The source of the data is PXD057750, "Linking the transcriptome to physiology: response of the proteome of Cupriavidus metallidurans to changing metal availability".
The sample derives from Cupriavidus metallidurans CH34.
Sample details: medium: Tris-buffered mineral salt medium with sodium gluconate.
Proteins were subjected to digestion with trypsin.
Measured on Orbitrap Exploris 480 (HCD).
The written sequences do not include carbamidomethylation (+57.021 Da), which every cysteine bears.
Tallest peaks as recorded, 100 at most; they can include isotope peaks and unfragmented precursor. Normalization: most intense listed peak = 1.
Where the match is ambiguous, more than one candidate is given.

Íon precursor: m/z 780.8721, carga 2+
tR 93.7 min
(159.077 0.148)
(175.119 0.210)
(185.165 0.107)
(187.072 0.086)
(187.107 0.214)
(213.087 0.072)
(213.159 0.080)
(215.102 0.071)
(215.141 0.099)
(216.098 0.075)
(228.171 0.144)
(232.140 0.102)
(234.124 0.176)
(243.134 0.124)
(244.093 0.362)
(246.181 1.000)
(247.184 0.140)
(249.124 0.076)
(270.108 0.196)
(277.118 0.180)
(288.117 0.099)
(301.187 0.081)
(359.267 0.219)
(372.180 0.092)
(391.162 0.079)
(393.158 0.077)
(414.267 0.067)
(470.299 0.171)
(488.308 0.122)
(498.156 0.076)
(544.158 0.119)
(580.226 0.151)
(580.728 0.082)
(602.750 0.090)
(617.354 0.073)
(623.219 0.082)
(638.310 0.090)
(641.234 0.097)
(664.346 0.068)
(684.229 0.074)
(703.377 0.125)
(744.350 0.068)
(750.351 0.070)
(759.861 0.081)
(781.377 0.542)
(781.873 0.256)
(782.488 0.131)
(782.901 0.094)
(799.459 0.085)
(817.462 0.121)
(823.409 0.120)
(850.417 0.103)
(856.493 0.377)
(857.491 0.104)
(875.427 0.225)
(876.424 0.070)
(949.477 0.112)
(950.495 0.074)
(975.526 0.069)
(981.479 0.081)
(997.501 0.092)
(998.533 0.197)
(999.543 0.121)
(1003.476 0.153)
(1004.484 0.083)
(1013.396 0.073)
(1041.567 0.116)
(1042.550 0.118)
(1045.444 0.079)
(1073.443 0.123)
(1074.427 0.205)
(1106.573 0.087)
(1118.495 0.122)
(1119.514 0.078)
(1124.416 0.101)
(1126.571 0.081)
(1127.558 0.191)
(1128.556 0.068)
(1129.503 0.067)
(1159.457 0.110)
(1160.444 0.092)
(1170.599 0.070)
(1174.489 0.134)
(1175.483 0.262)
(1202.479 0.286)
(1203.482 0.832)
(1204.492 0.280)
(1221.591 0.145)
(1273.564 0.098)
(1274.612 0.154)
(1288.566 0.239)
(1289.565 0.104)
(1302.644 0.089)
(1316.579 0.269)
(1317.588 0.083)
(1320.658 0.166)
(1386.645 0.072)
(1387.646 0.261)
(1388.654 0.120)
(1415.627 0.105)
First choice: GTEFESASLEEIVK + a sodium ion in place of a proton (+21.982 Da) (site open)
Match confidence: probable, 90%
Organism: Cupriavidus metallidurans
Observed mass: 1559.730 Da
What each peak is: 246.181 y(2), 359.267 y(3), 488.308 y(4), 617.354 y(5), 817.462 y(7), 975.526 y(9), 1126.571 y(10), 159.077 b(2), 288.117 b(3), 1073.443 b(10), 1202.479 b(11), 228.171 y(2)-H2O, 470.299 y(4)-H2O, 799.459 y(7)-H2O, 270.108 b(3)-H2O, 1045.444 a(10), 1174.489 a(11), 247.184 y(2) 13C